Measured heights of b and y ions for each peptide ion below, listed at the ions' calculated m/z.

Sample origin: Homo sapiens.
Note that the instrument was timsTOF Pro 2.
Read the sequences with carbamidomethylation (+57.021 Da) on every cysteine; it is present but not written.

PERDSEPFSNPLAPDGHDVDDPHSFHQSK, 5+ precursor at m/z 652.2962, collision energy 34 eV
484.241=1.000 y8^2+, 714.305=0.731 b6, 523.233=0.687 b9^2+,
909.396=0.430 y16^2+, 357.656=0.399 b6^2+, 646.331=0.329 y5,
435.714=0.302 y7^2+, 406.183=0.300 b7^2+, 628.781=0.293 b11^2+,
706.315=0.281 y12^2+, 1159.501=0.280 b10, 733.363=0.270 y6,
958.427=0.260 b8, 580.254=0.253 b10^2+, 499.262=0.240 y4,
803.356=0.217 y14^2+, 860.869=0.217 y15^2+, 585.263=0.192 b5,
479.717=0.184 b8^2+, 967.474=0.184 y8, 855.392=0.175 b16^2+,
811.358=0.171 b7, 1001.456=0.171 y18^2+, 1045.458=0.166 b9,
870.422=0.155 y7, 599.268=0.152 y10^2+, 1049.983=0.141 y19^2+,
944.914=0.121 y17^2+, 362.203=0.111 y3

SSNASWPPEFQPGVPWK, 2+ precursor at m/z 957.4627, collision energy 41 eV
289.114=1.000 b3, 430.245=0.914 y3, 633.263=0.708 b6,
360.151=0.694 b4, 1281.663=0.679 y11, 683.388=0.512 y6,
730.315=0.488 b7, 1554.774=0.450 y13, 956.411=0.426 b9,
1484.680=0.220 b14, 447.183=0.177 b5

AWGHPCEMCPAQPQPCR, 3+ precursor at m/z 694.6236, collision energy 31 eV
329.160=1.000 y5^2+, 419.669=0.962 b7^2+, 565.204=0.962 b9^2+,
838.330=0.807 b7, 761.805=0.796 b13^2+, 477.235=0.720 y8^2+,
969.371=0.677 b8, 657.314=0.645 y5, 432.202=0.602 y3,
1129.401=0.430 b9, 785.372=0.365 y6

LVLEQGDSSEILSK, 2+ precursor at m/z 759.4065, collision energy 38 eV
935.468=1.000 y9, 1063.527=0.692 y10, 455.286=0.557 b4,
763.420=0.518 y7, 460.313=0.482 y4, 842.425=0.478 b8,
326.244=0.455 b3, 589.356=0.439 y5, 676.388=0.407 y6,
1284.668=0.399 b12, 234.145=0.372 y2, 1192.569=0.285 y11,
347.229=0.281 y3, 1305.653=0.273 y12, 755.393=0.198 b7,
640.366=0.186 b6, 878.447=0.162 y8, 213.160=0.099 b2

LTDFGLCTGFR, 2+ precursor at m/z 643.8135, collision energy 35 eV
480.257=1.000 y4, 330.166=0.819 b3, 640.287=0.574 y5,
1173.536=0.546 y10, 534.256=0.482 b5, 810.393=0.478 y7,
647.340=0.398 b6, 957.461=0.382 y8, 477.234=0.321 b4,
753.371=0.221 y6, 1072.488=0.157 y9

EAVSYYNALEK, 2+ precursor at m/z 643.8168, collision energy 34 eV
900.446=1.000 y7, 574.320=0.855 y5, 1086.547=0.547 y9,
737.383=0.452 y6, 898.394=0.443 b8, 987.478=0.434 y8,
1140.521=0.412 b10

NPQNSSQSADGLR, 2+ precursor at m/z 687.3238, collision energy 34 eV
345.224=1.000 y3, 1162.545=0.963 y11, 833.411=0.918 y8,
460.251=0.900 y4, 531.289=0.833 y5, 746.379=0.745 y7,
920.443=0.708 y9, 454.204=0.682 b4, 756.327=0.515 b7,
340.162=0.456 b3, 618.321=0.400 y6, 1034.486=0.355 y10,
1029.423=0.322 b10, 628.269=0.226 b6, 1199.529=0.178 b12,
843.359=0.130 b8, 541.237=0.096 b5

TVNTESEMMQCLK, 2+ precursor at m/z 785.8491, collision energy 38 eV
548.286=1.000 y4, 416.214=0.894 b4, 315.166=0.858 b3,
1370.575=0.837 y11, 545.257=0.761 b5, 892.372=0.670 b8,
420.228=0.579 y3, 1256.532=0.559 y10, 761.331=0.548 b7,
1026.442=0.538 y8, 810.367=0.533 y6, 1023.412=0.447 b9,
1155.484=0.340 y9, 679.327=0.320 y5, 632.289=0.289 b6,
939.410=0.173 y7

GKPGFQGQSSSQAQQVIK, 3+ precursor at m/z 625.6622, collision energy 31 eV
686.420=1.000 y6, 901.510=0.840 y8, 694.831=0.782 b14^2+,
538.291=0.532 y10^2+, 260.197=0.493 y2, 451.259=0.487 y8^2+,
343.713=0.465 y6^2+, 800.405=0.440 b8, 602.320=0.423 y11^2+,
487.738=0.415 b10^2+, 672.346=0.412 b7, 814.478=0.406 y7,
595.283=0.381 b12^2+, 694.860=0.373 y13^2+, 630.802=0.370 b13^2+,
864.937=0.361 b17^2+, 400.706=0.359 b8^2+, 988.542=0.356 y9,
615.325=0.350 b6, 487.266=0.336 b5, 487.324=0.331 y4,
974.469=0.316 b10, 283.176=0.294 b3, 845.431=0.291 y16^2+,
359.265=0.286 y3, 1075.574=0.241 y10, 887.437=0.171 b9,
1189.560=0.160 b12, 615.382=0.137 y5, 1260.654=0.137 y12

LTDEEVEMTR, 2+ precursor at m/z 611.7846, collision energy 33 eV
1008.430=1.000 y8, 635.318=0.898 y5, 536.250=0.710 y4,
893.403=0.596 y7, 764.361=0.587 y6, 407.207=0.583 y3,
687.320=0.532 b6, 588.251=0.408 b5, 1109.478=0.332 y9,
816.362=0.268 b7, 459.209=0.055 b4

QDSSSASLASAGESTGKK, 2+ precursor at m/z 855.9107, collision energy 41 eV
244.093=1.000 b2, 847.379=0.918 b9, 864.442=0.869 y9,
935.479=0.552 y10, 418.157=0.492 b4, 576.226=0.486 b6,
706.373=0.465 y7, 776.342=0.301 b8, 1048.563=0.246 y11

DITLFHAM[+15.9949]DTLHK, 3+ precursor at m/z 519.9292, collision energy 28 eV
665.335=1.000 y11^2+, 614.811=0.397 y10^2+, 484.735=0.386 y8^2+,
968.462=0.332 y8, 558.269=0.323 y9^2+, 831.403=0.250 y7,
760.366=0.236 y6

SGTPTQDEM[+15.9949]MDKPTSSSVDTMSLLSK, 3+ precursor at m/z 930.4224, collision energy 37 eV
460.313=1.000 y4, 948.404=0.910 b18^2+, 768.321=0.795 b14^2+,
726.866=0.790 y14^2+, 790.914=0.780 y15^2+, 1121.961=0.770 b21^2+,
678.385=0.690 y6, 717.797=0.665 b13^2+, 1272.579=0.570 y23^2+,
816.337=0.475 b8, 894.460=0.465 y8, 811.837=0.450 b15^2+,
993.529=0.315 y9